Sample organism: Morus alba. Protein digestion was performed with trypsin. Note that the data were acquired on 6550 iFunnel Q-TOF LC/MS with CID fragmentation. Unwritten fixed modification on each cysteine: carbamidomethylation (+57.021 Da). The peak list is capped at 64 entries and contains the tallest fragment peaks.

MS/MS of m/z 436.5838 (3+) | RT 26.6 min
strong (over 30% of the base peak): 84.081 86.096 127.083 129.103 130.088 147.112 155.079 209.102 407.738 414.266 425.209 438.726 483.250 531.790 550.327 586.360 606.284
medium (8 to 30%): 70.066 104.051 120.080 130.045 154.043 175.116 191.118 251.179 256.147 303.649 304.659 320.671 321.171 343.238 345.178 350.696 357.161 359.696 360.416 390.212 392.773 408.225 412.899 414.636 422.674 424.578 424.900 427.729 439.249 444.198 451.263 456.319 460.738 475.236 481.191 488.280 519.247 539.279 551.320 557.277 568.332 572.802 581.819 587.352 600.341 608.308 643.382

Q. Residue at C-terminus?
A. Residue: lysine (K).

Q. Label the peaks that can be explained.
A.
209.102 b2
129.103 y1-H2O
147.112 y1
86.096 Imm-L/I
130.088 y1-NH3
550.327 y10^2
483.250 b9^2
84.081 Imm-K-NH3
531.790 b10^2
572.802 b11-NH3^2
456.319 y4
392.773 y7^2
343.238 y3
70.066 Imm-P

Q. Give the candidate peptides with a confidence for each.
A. AHGEETVKIPVK
Assignment confidence: 98%
Other possibilities: none in contention

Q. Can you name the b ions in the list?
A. b2, b9 and b10.

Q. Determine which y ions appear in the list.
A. y1, y3, y4, y7 and y10.

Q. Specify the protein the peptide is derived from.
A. Late embryogenesis abundant protein Lea14-A (L484_020339, W9RF40, Morus notabilis), residues 121 to 132.